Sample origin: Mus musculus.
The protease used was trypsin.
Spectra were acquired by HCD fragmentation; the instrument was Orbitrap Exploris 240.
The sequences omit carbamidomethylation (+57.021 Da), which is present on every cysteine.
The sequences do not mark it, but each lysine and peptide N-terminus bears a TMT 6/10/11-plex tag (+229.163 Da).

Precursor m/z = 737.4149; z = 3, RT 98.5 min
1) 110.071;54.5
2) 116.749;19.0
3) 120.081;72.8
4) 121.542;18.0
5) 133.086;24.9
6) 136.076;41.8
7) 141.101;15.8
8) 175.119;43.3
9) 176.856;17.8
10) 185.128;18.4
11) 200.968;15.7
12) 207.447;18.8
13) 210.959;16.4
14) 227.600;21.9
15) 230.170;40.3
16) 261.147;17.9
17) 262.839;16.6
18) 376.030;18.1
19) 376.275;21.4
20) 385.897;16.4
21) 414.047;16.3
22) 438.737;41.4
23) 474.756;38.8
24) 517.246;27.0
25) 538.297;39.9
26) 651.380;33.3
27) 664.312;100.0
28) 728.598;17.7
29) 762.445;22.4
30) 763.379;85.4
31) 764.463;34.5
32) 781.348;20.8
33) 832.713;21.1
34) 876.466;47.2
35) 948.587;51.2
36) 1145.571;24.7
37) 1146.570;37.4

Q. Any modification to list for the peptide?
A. None.

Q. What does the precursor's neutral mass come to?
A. 2209.223 Da, found by subtracting 1.00728 from the m/z and multiplying the difference by 3.

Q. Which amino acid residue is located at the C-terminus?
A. Arginine, i.e. R.

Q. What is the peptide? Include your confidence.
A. DGDFVLAESVAILLYLSR
Assignment confidence: very high

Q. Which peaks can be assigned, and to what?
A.
* 120.081 = Imm-F
* 136.076 = Imm-Y
* 175.119 = y1
* 185.128 = int LA
* 230.170 = cleaved tag
* 517.246 = b3
* 538.297 = y4
* 651.380 = y5
* 664.312 = b4
* 763.379 = b5
* 764.463 = y6
* 876.466 = b6
* 948.587 = y8
* 1145.571 = b9-H2O

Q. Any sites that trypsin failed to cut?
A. Count: 0.

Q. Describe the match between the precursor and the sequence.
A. Error +1.4 ppm vs. calculated m/z 737.4139.

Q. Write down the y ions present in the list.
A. y1, y4, y5, y6 and y8.

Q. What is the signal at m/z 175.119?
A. It is y1 at m/z 175.119: the last residue (R), charge 1+.